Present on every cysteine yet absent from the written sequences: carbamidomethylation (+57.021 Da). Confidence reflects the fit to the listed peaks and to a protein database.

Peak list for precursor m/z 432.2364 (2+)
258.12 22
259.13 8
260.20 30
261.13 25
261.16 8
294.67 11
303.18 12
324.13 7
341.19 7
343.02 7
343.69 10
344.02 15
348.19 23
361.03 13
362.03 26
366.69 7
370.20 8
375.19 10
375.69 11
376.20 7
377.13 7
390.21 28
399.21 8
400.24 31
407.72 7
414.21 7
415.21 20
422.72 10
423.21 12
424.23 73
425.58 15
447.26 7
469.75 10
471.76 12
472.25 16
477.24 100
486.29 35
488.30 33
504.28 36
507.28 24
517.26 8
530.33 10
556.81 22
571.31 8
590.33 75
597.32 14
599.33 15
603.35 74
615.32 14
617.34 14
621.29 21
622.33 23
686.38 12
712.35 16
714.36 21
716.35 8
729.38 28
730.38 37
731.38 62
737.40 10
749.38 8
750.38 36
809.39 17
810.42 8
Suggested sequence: IM[Oxidation]VGVSGGK
Assignment confidence: 99%
Calculated monoisotopic mass: 862.4582 Da
Protein match: tRNA-cytidine(32) 2-sulfurtransferase (ttcA, Q1CZQ8)
Residues the ladder does not order: G7-K9
Labelled peaks:
261.13  b2
261.16  y3
343.69  y8-64^2
348.19  y4
366.69  y8-18^2
375.69  y8^2
399.21  b4-18
400.24  p-64^2
447.26  y5
504.28  y6
603.35  y7
686.38  y8-64
750.38  y8
Probably mixed in: QFISGTGR [z=2] - y4 390.21, y5 477.24, y6 590.33, y7 737.40

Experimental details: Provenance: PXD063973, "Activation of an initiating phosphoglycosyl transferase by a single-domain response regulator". Species sampled: Myxococcus xanthus DK 1622. Sample conditions: strain: DK1622 background; material: cells. Digestion of the proteins employed trypsin. Data were collected with HCD fragmentation on Orbitrap Exploris 480.